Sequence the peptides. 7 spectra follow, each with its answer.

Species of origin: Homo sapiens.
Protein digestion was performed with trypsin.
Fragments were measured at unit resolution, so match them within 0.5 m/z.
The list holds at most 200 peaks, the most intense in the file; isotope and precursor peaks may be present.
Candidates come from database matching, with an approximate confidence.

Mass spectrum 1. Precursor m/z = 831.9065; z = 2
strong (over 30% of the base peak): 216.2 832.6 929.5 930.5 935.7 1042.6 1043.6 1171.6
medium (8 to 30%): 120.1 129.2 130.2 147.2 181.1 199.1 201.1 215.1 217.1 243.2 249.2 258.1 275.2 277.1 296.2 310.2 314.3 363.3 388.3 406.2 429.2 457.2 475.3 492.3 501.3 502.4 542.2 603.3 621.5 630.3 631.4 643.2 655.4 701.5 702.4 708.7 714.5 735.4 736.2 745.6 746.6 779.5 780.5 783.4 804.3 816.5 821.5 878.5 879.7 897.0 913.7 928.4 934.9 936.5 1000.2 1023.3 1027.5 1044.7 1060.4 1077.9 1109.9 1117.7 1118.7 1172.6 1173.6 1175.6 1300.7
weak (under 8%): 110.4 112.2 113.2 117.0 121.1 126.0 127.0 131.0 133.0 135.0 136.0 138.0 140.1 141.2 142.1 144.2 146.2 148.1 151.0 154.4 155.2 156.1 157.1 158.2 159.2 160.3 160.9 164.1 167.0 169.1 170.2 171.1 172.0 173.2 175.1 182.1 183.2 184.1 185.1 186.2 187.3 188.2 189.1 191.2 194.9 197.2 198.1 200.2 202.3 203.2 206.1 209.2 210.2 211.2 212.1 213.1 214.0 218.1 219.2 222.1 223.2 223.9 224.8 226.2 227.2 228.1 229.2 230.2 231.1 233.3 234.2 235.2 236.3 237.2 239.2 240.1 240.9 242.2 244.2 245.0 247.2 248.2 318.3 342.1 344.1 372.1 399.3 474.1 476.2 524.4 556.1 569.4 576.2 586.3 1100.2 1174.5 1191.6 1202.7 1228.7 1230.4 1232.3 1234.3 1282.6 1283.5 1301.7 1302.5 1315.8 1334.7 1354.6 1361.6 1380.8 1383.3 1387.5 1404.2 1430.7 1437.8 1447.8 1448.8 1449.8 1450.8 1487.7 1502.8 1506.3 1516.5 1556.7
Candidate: SQFEELC[+125.0477]AELLQK
Probability correct: 90%
Observed mass: 1661.798 Da
Peak assignments: 120.1 imm F, 129.2 y1-H2O, 147.2 y1, 188.2 a2, 198.1 b2-H2O, 199.1 b2-NH3, 216.2 b2, 275.2 y2, 363.3 b3, 388.3 y3, 475.3 b4-NH3, 492.3 b4, 501.3 y4, 603.3 b5-H2O, 630.3 y5, 701.5 y6, 702.4 y6 13C, 929.5 y7, 930.5 y7 13C, 1042.6 y8, 1043.6 y8 13C, 1171.6 y9, 1172.6 y9 13C, 1282.6 y10-H2O, 1283.5 y10-H2O 13C, 1300.7 y10, 1301.7 y10 13C, 1447.8 y11

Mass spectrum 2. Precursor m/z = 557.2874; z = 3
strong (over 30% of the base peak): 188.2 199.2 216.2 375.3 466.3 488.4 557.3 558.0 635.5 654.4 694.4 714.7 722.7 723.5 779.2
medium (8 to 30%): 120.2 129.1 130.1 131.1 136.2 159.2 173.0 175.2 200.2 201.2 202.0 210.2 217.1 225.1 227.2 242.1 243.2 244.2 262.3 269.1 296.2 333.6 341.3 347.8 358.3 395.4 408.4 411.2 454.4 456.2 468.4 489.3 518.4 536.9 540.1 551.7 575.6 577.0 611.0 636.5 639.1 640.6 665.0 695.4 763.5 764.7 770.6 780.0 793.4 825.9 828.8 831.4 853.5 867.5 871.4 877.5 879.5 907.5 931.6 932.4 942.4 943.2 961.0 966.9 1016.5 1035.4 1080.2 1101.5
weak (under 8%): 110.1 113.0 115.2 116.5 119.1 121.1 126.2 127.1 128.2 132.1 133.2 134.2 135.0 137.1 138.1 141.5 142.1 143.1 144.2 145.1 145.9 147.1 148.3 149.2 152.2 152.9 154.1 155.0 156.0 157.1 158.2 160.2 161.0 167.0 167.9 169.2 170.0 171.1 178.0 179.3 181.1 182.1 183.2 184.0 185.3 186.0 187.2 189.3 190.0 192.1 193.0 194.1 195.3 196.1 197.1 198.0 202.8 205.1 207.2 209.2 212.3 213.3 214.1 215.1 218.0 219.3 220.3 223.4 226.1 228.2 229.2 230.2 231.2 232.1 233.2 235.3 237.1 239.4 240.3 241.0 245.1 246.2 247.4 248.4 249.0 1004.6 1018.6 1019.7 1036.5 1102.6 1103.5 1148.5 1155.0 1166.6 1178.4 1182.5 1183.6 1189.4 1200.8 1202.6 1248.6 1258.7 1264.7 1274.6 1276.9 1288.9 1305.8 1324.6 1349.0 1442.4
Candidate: SHAVAC[+125.0477]VNQFIISR
Probability correct: 90%
Observed mass: 1668.840 Da
Peak assignments: 120.2 imm F, 175.2 y1, 188.2 y3(2+), 207.2 b2-H2O, 225.1 b2, 244.2 y2-H2O, 262.3 y2, 296.2 b3, 347.8 b6(2+), 358.3 y3-NH3, 375.3 y3, 395.4 b4, 454.4 b8(2+), 466.3 b5, 488.4 y4, 489.3 y4 13C, 518.4 b9(2+), 551.7 precursor-H2O(3+), 635.5 y5, 636.5 y5 13C, 694.4 b6, 695.4 b6 13C, 763.5 y6, 793.4 b7, 877.5 y7, 907.5 b8

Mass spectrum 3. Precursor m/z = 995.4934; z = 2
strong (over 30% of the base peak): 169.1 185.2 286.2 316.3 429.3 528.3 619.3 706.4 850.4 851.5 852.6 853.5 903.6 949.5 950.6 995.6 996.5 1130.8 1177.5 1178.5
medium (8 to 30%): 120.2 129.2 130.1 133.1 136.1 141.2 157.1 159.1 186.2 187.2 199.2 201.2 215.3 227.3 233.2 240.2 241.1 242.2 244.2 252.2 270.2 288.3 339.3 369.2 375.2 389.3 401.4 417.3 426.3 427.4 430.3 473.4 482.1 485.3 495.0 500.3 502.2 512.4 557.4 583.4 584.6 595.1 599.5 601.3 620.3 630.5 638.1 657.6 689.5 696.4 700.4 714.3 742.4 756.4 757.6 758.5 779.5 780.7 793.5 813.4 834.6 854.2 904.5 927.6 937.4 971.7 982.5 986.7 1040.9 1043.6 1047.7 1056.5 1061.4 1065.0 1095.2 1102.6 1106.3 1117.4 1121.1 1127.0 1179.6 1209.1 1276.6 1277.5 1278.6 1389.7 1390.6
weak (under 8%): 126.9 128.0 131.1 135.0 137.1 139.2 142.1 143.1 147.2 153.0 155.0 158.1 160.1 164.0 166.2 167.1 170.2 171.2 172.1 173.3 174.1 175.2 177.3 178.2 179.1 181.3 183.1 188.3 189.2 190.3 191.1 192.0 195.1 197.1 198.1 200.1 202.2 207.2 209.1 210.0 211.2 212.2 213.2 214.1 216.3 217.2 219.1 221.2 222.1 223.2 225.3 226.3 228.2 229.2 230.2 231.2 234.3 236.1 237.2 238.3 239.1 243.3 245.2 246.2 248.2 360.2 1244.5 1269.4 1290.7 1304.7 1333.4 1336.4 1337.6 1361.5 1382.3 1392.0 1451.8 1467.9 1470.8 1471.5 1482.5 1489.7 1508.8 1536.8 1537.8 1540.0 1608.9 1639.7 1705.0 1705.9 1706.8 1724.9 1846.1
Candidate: ALTPAFLVC[+125.0477]VGSSPFC[+125.0477]K
Probability correct: 90%
Observed mass: 1988.972 Da
Peak assignments: 120.2 imm F, 129.2 y1-H2O, 147.2 y1, 157.1 a2, 167.1 b2-H2O, 185.2 b2, 286.2 b3, 375.2 y2, 426.3 a5, 583.4 b6-H2O, 601.3 b6, 619.3 y4, 620.3 y4 13C, 696.4 b7-H2O, 706.4 y5, 714.3 b7, 793.5 y6, 813.4 b8, 850.4 y7, 903.6 y15(2+), 949.5 y8, 950.6 y8 13C, 986.7 precursor-H2O(2+), 1177.5 y9, 1178.5 y9 13C, 1276.6 y10, 1277.5 y10 13C, 1389.7 y11, 1390.6 y11 13C, 1536.8 y12, 1705.0 y14, 1705.9 y14 13C

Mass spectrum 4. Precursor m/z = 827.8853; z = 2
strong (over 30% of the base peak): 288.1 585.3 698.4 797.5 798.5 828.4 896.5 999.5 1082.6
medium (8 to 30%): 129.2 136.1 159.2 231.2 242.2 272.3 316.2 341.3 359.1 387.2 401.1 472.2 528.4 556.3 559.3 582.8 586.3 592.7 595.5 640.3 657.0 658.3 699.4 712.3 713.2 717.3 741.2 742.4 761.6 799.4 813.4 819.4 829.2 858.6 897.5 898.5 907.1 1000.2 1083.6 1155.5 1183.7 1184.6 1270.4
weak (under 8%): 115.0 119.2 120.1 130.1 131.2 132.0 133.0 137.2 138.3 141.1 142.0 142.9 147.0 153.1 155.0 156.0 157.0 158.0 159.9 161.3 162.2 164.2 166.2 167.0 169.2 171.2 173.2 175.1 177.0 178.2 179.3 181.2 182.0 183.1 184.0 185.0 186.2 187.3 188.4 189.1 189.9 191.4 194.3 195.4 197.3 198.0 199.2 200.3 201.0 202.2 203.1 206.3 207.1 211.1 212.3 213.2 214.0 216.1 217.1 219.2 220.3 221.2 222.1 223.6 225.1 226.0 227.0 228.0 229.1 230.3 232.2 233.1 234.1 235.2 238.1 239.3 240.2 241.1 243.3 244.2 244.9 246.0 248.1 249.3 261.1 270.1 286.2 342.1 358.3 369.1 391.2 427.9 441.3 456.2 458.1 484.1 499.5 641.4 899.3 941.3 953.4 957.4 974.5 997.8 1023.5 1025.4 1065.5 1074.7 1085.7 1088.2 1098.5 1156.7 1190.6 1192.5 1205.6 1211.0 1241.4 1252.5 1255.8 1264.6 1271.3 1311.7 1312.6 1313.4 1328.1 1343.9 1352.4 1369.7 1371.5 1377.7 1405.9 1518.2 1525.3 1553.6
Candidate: DC[+125.0477]GATWVVLGHSER
Probability correct: 90%
Observed mass: 1653.756 Da
Peak assignments: 159.2 imm W, 175.1 y1, 286.2 y2-H2O, 316.2 a2, 391.2 y3, 401.1 b3, 472.2 b4, 528.4 y4, 585.3 y5, 586.3 y5 13C, 592.7 y10(2+), 698.4 y6, 699.4 y6 13C, 741.2 b6-H2O, 761.6 y13-H2O(2+), 797.5 y7, 896.5 y8, 897.5 y8 13C, 957.4 b8, 1065.5 y9-NH3, 1082.6 y9, 1083.6 y9 13C, 1183.7 y10, 1184.6 y10 13C, 1264.6 b11, 1311.7 y12, 1312.6 y12 13C

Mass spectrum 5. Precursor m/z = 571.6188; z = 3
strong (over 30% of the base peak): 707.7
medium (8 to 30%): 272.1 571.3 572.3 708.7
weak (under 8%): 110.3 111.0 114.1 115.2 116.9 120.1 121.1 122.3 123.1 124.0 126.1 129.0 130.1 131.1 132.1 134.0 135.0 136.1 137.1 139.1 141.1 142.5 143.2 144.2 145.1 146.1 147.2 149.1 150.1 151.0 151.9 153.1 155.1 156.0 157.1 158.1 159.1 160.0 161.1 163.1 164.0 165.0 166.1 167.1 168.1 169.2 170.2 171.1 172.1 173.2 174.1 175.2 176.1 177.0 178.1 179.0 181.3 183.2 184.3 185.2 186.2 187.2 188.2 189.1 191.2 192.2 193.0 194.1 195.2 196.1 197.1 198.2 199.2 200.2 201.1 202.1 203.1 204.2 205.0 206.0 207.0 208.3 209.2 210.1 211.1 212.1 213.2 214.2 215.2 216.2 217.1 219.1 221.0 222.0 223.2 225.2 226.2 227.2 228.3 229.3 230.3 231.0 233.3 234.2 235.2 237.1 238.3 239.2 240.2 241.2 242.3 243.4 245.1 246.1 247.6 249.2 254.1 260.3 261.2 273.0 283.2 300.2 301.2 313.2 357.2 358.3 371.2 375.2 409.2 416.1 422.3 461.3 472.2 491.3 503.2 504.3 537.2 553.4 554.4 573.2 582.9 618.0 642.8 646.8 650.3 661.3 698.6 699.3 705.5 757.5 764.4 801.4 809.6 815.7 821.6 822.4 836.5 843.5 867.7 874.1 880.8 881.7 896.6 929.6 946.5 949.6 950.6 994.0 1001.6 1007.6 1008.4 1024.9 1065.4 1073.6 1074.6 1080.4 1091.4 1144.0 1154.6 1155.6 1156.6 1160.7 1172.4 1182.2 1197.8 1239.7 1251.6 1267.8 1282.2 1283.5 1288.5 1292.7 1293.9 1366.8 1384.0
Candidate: AC[+125.0477]PRPEGLNFQDLK
Probability correct: 90%
Observed mass: 1711.835 Da
Peak assignments: 120.1 imm F, 147.2 y1, 260.3 y2, 272.1 a2, 300.2 b2, 375.2 y3, 503.2 y4, 553.4 b4, 707.7 y12(2+), 764.4 y6, 821.6 y13(2+), 836.5 b7, 949.6 b8

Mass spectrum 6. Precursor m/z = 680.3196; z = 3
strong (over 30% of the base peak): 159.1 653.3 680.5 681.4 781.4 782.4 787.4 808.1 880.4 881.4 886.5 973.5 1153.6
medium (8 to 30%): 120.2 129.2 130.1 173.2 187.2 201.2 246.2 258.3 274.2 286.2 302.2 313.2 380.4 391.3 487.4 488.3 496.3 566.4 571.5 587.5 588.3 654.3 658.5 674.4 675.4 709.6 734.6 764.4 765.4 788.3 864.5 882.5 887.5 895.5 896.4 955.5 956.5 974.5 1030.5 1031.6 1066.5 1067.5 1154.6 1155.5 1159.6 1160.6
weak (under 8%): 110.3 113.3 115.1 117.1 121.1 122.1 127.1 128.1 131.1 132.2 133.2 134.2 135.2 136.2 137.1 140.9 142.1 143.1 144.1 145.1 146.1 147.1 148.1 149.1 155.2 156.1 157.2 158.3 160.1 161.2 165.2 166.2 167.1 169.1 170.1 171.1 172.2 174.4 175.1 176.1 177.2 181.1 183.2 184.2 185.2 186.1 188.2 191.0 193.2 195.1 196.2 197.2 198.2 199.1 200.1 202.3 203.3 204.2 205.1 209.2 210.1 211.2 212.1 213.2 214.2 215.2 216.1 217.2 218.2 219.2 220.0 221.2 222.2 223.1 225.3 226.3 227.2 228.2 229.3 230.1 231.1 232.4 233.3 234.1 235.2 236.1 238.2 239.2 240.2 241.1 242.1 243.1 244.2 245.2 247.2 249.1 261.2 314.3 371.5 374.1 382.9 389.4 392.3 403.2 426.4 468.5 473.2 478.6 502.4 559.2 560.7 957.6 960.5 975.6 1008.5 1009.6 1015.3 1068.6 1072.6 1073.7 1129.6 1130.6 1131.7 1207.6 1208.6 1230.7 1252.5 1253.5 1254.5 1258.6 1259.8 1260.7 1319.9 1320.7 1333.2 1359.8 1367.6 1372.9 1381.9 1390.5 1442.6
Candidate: TRDDWLVSWVQSYC[+125.0477]R
Probability correct: 90%
Observed mass: 2037.937 Da
Peak assignments: 136.2 imm Y, 159.1 imm W, 175.1 y1, 187.2 b3(2+), 240.2 b2-H2O, 258.3 b2, 391.3 y5(2+), 403.2 y2, 487.4 b8(2+), 488.3 b4, 566.4 y3, 571.5 b9-H2O(2+), 653.3 y4, 654.3 y4 13C, 674.4 b5, 675.4 b5 13C, 764.4 y5-NH3, 765.4 y5-NH3 13C, 781.4 y5, 782.4 y5 13C, 787.4 b6, 788.3 b6 13C, 880.4 y6, 881.4 y6 13C, 886.5 b7, 887.5 b7 13C, 955.5 b8-H2O, 956.5 b8-H2O 13C, 973.5 b8, 974.5 b8 13C, 1066.5 y7, 1067.5 y7 13C, 1153.6 y8, 1154.6 y8 13C, 1159.6 b9, 1160.6 b9 13C, 1252.5 y9, 1258.6 b10, 1259.8 b10 13C

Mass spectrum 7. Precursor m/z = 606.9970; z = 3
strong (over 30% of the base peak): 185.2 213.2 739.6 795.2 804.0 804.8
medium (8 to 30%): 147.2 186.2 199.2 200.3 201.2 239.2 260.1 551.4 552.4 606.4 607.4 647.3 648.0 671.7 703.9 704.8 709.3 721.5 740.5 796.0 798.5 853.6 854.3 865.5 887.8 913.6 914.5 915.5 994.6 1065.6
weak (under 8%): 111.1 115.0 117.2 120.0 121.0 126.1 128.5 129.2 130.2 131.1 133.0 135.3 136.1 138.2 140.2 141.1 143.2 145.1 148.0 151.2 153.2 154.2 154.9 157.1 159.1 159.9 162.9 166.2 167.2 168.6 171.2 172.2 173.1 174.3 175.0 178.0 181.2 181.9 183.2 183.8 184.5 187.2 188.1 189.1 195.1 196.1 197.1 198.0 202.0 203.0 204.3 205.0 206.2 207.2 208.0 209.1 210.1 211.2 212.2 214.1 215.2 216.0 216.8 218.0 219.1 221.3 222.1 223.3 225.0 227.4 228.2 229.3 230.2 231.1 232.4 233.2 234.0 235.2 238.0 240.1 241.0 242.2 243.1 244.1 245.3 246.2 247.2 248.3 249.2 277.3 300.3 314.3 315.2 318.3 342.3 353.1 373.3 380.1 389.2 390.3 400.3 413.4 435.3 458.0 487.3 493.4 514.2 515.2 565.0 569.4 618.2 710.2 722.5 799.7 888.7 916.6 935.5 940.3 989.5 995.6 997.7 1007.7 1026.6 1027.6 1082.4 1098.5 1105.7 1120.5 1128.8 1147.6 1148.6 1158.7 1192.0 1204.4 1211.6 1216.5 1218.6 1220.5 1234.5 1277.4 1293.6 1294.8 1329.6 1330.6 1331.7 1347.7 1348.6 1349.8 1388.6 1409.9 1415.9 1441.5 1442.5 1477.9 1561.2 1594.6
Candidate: LVEALC[+125.0477]AEHQINLIK
Probability correct: 90%
Observed mass: 1817.969 Da
Peak assignments: 129.2 y1-H2O, 147.2 y1, 185.2 a2, 213.2 b2, 260.1 y2, 314.3 a3, 342.3 b3, 373.3 y3, 487.3 y4, 647.3 y10(2+), 703.9 y11(2+), 739.6 y12(2+), 795.2 y13-H2O(2+), 804.0 y13(2+), 853.6 y14(2+), 865.5 y7, 994.6 y8, 995.6 y8 13C, 1065.6 y9